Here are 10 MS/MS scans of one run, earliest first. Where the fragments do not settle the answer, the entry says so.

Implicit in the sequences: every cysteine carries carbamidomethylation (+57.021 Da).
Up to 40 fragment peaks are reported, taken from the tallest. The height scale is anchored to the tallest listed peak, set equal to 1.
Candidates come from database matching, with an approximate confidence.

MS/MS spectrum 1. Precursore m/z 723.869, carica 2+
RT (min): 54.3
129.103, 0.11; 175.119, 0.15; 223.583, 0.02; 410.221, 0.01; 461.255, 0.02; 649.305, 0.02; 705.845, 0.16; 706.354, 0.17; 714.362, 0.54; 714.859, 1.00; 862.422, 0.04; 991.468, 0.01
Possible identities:
1) QGLRENVGMAQSR at M+1, 90%
Modifications: none
Chemical formula: C57H100N22O20S
Explained intensity: 79%
Bonds covered: 5 of 12
Organism: Pseudomonas putida
Ions assigned:
parent-NH3²⁺: 714.86
parent-H2O²⁺: 714.36
y1: 175.12
y8: 862.42
y6: 649.31
y4: 461.26
y9: 991.47

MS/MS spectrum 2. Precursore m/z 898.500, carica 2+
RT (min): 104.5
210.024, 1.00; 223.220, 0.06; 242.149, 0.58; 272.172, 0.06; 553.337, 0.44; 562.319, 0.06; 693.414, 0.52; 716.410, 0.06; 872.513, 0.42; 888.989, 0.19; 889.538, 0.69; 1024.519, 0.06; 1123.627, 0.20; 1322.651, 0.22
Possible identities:
1) VAAISTEAYPVPAPRPR at M+1, 90%
Modifications: none
Chemical formula: C81H131N23O23
Explained intensity: 60%
Bonds covered: 5 of 16
Organism: Pseudomonas putida
Ions assigned:
y8: 889.54
b3: 242.15
y6: 693.41
y8-NH3: 872.51
y10: 1123.63
parent-H2O²⁺: 888.99
y10²⁺: 562.32
y2: 272.17

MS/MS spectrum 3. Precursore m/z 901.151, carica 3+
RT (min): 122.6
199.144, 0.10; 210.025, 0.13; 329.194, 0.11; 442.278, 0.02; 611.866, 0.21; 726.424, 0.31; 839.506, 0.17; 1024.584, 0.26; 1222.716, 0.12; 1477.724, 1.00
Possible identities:
1) QGHKPGWIQSTWAGITPLLADGLPR at M+2, 45%
Ions assigned:
b13: 1477.72
y12²⁺: 611.87
y12: 1222.72
y4: 442.28

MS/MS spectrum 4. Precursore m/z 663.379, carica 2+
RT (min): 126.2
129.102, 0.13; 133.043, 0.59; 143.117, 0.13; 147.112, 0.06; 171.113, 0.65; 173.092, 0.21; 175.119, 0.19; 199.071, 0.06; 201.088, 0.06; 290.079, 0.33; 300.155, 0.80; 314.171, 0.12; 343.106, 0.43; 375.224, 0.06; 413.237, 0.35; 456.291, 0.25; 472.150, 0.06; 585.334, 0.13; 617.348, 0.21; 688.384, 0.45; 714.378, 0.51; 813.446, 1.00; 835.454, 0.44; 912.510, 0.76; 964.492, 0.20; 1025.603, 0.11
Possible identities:
1) VAEIVVEEPAIR at M+1, 99%
Modifications: none
Chemical formula: C59H101N15O19
Explained intensity: 63%
Bonds covered: 8 of 11
Organism: Pseudomonas putida
Ions assigned:
y7: 813.45
b3: 300.16
y8: 912.51
b2: 171.11
y6: 714.38
b4: 413.24
y4: 456.29
AE-CO internal: 173.09
y1: 175.12
y5: 585.33
a2: 143.12
AEI internal: 314.17
y9: 1025.60
AE internal: 201.09

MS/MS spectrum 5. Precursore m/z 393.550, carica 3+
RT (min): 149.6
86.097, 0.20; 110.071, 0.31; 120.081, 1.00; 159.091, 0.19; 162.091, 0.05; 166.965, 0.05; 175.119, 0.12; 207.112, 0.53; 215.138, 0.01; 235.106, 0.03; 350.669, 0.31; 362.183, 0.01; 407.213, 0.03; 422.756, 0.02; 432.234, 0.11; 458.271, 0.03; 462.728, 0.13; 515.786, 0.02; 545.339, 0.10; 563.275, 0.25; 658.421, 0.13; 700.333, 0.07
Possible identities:
1) FDAWLEKLR at M+1, 98%
Modifications: none
Chemical formula: C56H84N14O14
Explained intensity: 50%
Bonds covered: 6 of 8
Organism: Pseudomonas putida
Ions assigned:
imm(F): 120.08
imm(L/I): 86.10
imm(W): 159.09
y5: 658.42
y1: 175.12
y4: 545.34
a2: 235.11
y7²⁺: 458.27
y8²⁺: 515.79
y6²⁺: 422.76

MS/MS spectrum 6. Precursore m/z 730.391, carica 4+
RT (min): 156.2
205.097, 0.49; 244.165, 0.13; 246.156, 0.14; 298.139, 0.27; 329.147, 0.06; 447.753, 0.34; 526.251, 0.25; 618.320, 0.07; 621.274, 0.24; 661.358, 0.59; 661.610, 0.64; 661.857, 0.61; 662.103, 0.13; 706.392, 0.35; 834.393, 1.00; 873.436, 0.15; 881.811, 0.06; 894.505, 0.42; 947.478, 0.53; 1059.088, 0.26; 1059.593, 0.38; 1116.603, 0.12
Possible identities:
1) GFAPAEIDPIGYHAITKLEPADKPAAPK at M+1, 60%
Ions assigned:
y25⁴⁺+i: 661.61
y25⁴⁺+2i: 661.86
y25⁴⁺: 661.36
b2: 205.10
y9: 894.51
y20²⁺+i: 1059.59
y20³⁺: 706.39
y9²⁺: 447.75
PAE internal: 298.14
y20²⁺: 1059.09
PAEID internal: 526.25
y2: 244.17
y25⁴⁺+3i: 662.10
y21²⁺: 1116.60

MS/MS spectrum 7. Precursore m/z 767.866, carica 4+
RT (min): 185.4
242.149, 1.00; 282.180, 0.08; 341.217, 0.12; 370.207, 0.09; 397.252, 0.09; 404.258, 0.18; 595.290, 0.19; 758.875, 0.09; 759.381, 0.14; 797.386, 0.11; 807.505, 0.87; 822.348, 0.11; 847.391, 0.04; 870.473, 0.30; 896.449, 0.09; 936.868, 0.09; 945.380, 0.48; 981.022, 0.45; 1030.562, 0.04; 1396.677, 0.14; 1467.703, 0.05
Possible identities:
1) WNYQFTHHDLWDMDVGSQPTLVHLK at M+1, 45%
2) WNYQFTHHDLWDMDVGSQ[Deamidated]PTLVHLK, 15%
Ions assigned for the first candidate:
y7: 807.51
b14²⁺: 945.38
y7²⁺: 404.26
b12²⁺: 822.35
y3: 397.25
b14-NH3²⁺: 936.87

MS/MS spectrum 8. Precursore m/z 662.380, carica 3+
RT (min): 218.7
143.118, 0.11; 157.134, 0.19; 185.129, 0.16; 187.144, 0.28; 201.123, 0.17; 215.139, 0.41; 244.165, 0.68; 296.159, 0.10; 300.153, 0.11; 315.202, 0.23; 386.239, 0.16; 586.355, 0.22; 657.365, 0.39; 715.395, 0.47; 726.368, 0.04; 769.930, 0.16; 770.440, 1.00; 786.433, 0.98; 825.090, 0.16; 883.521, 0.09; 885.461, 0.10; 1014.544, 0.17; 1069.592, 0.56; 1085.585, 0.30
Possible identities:
1) ALFVRQALGLSGDLPDLAK at M+1, 35%
Ions assigned:
y11: 1085.59
a2: 157.13
y2-NH3: 201.12
b15²⁺: 769.93
b2: 185.13

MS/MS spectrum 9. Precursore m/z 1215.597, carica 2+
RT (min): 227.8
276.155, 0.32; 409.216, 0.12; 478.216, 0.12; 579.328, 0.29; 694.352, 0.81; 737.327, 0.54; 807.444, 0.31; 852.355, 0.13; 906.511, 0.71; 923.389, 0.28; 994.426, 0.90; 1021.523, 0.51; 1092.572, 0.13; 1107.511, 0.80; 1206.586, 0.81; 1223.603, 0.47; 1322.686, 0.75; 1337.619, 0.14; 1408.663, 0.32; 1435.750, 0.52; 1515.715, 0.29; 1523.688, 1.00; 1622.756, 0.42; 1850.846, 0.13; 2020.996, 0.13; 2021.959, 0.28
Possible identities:
1) LASHGLDLVDAMVIAADSTASDEK at M+1, 99%
Modifications: none
Chemical formula: C102H169N27O39S
Explained intensity: 95%
Bonds covered: 15 of 23
Organism: Pseudomonas putida
Ions assigned:
y15: 1523.69
y10: 994.43
y12: 1206.59
b7: 694.35
y11: 1107.51
b13: 1322.69
b9: 906.51
y7: 737.33
b14: 1435.75
b10: 1021.52
b12: 1223.60
y16: 1622.76
y14: 1408.66
y2: 276.16
b8: 807.44
b6: 579.33
y9: 923.39
y13: 1337.62
y20: 2021.00
b11: 1092.57
y8: 852.36
y18: 1850.85
y4: 478.22
b4: 409.22

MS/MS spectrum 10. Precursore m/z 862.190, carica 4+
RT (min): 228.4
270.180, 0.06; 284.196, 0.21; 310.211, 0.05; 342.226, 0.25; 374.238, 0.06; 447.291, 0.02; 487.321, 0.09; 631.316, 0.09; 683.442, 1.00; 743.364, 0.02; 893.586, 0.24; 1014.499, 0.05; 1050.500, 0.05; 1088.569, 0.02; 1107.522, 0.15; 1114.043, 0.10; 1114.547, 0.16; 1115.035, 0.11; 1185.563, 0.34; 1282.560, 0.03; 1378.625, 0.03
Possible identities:
1) GLLVEDQGAQCVFLEEFKNSDGDPLPVIVQK at M+1, 30%
2) GLLVEDQGAQCVFLDEFKNSEGDPLPVIVQK at M+1, 25%
Ions assigned for the first candidate:
y6: 683.44
y6²⁺: 342.23
y8: 893.59
b3: 284.20
y4: 487.32
y3: 374.24
LPV internal: 310.21
y8²⁺: 447.29

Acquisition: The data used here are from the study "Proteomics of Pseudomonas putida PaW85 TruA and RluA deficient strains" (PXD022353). The sample was obtained from Pseudomonas putida KT2440. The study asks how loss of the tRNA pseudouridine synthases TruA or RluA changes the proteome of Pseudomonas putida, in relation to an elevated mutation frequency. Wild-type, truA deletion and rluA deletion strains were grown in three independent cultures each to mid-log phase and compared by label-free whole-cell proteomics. Experimental condition: strain: PaW85 (KT2440 isogenic); material: whole cells; genotype: wild type; medium: M9 glucose + casamino acids; time: mid-log phase. Digestion protease: trypsin. Acquired on LTQ Orbitrap XL.